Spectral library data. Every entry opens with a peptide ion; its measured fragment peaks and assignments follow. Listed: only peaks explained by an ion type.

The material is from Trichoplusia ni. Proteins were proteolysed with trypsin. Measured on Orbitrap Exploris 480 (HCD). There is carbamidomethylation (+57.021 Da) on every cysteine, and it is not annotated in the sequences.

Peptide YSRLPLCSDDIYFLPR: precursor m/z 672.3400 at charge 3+
120.082	159	immonium F
133.044	206	immonium C(cam)
136.077	552	immonium Y
175.120	99	y1
211.145	60	LP internal
255.147	270	y2-NH3
272.173	255	y2
283.146	77	YF-CO internal
309.176	155	b5++
311.142	80	YF internal
318.095	101	SDD internal
363.099	55	CSD internal
385.258	187	y3
407.207	93	b3
445.734	56	b7++
478.128	91	CSDD internal
520.293	155	b4
532.329	610	y4
604.281	67	b10++
695.392	999	y5
702.433	177	a6
730.430	342	b6
808.474	174	y6
890.462	105	b7
923.505	220	y7
1038.533	88	y8
1125.562	187	y9
1207.547	599	b10
1320.641	98	b11
Conf.: 0.99

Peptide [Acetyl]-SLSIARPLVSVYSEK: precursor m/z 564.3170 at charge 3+
129.103	215	y1-H2O
130.051	58	b1
130.087	146	y1-NH3
136.077	276	immonium Y
147.114	314	y1
173.130	199	LS-CO internal
183.114	66	LS-H2O internal
201.125	95	LS internal
225.125	405	b2-H2O
243.135	109	b2
258.146	145	y2-H2O
276.157	120	y2
312.157	315	b3-H2O
330.168	90	b3
363.189	267	y3
428.264	90	SIAR internal
526.254	227	y4
624.855	555	y11++
681.397	450	y12++
712.356	184	y6
715.909	95	y13-H2O++
724.914	999	y13++
781.456	71	y14++
811.426	57	y7
880.530	54	b8
1021.562	138	y9
Conf.: 0.99

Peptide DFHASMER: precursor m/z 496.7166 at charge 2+
120.082	72	immonium F
158.094	25	y1-NH3
175.120	200	y1
181.110	60	HA-CO internal
209.105	141	HA internal
235.109	263	a2
257.142	27	FH-CO internal
261.092	18	ME internal
285.136	95	FH internal
287.137	41	y2-NH3
304.164	24	y2
356.174	42	FHA internal
356.666	59	y6-H2O++
365.671	726	y6++
382.153	130	b3-H2O
400.164	212	b3
435.203	41	y3
439.205	64	y7++
471.203	30	b4
488.208	19	precursor-NH3++
522.237	395	y4
558.235	20	b5
575.264	40	y5-H2O
576.250	20	y5-NH3
593.275	999	y5
713.310	25	y6-NH3
730.335	245	y6
Conf.: 0.99

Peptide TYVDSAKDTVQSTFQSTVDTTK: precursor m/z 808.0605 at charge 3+
120.081	210	immonium F
129.103	163	y1-H2O
136.077	112	immonium Y
147.114	57	y1
237.125	999	a2
248.163	80	y2
265.120	487	b2
276.136	57	FQ internal
349.211	95	y3
464.238	107	y4
563.309	63	y5
604.798	53	b11++
664.358	128	y6
751.387	379	y7
862.425	136	y8-NH3
879.442	183	y8
963.447	59	b9-H2O
981.463	96	b9
1026.518	266	y9
1062.525	58	b10-H2O
1079.525	58	y20++
1080.533	122	b10
1127.567	105	y10
1214.594	152	y11
1215.601	171	y11 13C
1325.638	54	y12-NH3
1342.652	92	y12
Conf.: 0.99

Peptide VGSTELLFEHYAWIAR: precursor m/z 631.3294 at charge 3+
120.082	276	immonium F
157.099	587	b2
175.120	304	y1
246.158	245	y2
344.183	283	TEL internal
375.153	259	GSTE internal
458.746	426	y7++
596.805	369	y9++
616.360	591	y5
779.428	999	y6
916.484	871	y7
1045.534	751	y8
1192.595	909	y9
1305.687	657	y10
Conf.: 0.99

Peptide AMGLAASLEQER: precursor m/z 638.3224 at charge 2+
143.082	146	AA internal
175.091	388	a2
175.120	179	y1
203.086	258	b2
242.152	88	GLA internal
260.108	490	b3
561.266	95	y4
674.352	171	y5
761.382	506	y6
814.411	82	y7-H2O
832.421	758	y7
903.458	999	y8
1016.549	74	y9
1073.567	531	y10
Conf.: 0.99